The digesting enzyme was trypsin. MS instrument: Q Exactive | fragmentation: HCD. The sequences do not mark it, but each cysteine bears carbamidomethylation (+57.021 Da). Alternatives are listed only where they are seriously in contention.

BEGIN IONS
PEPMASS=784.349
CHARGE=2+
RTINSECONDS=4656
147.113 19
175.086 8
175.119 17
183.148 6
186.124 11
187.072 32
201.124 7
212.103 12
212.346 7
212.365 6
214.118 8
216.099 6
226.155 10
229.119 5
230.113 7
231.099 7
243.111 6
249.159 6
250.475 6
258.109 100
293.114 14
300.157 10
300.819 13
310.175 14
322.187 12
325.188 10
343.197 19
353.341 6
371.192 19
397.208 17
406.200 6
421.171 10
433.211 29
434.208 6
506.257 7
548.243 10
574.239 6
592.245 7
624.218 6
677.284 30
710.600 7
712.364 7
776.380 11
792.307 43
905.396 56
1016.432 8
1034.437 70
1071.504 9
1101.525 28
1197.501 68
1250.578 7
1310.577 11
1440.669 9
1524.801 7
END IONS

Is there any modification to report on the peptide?
No, nothing to report.

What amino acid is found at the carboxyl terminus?
Arginine [R].

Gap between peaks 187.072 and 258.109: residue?
The gap amounts to 71.037; the matching residue is alanine (A) at residue mass 71.037.

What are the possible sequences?
ADALYELDEDGNSR (99%)

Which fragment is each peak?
[(175.12, "y1+"), (187.07, "b2+"), (201.12, "int(LD-CO)"), (229.12, "int(LD)"), (230.11, "a3+"), (258.11, "b3+"), (293.11, "int(YE)"), (300.16, "int(DAL)"), (343.20, "a4+"), (371.19, "b4+"), (406.20, "int(LYE)"), (433.21, "y4+"), (548.24, "y5+"), (677.28, "y6+"), (776.38, "b7+"), (792.31, "y7+"), (905.40, "y8+"), (1016.43, "y9-H2O+"), (1034.44, "y9+"), (1197.50, "y10+"), (1310.58, "y11+")]

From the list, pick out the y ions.
y1, y4, y5, y6, y7, y8, y9, y10 and y11.